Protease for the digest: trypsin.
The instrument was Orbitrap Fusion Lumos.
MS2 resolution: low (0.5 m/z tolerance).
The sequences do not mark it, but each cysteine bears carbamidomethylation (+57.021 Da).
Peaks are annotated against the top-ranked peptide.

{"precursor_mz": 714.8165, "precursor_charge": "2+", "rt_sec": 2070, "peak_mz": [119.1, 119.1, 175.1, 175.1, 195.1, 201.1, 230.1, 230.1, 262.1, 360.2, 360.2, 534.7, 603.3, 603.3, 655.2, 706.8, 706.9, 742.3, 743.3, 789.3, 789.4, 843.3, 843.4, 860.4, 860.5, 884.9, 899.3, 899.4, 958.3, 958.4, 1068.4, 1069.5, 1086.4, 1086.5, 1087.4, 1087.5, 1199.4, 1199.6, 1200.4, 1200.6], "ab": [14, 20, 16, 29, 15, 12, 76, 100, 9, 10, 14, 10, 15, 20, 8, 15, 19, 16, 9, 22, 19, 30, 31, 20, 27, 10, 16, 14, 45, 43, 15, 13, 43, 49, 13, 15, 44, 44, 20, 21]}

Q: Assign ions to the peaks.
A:
175.1 → y1
230.1 → b2
534.7 → y9-18^2
655.2 → y5
742.3 → y6
743.3 → y6+i
843.4 → y7
958.3 → y8
1068.4 → y9-18
1086.5 → y9
1087.4 → y9+i
1199.6 → y10
1200.4 → y10+i

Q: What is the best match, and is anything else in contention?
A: TQIQDTSSDYDR - near certain

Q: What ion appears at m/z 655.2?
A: The ion observed at m/z 655.2 is y5. It represents the last 5 residues (SDYDR), charge 1+.

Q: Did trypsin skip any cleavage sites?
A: No missed sites.

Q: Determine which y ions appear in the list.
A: y1, y5, y6, y7, y8, y9 and y10.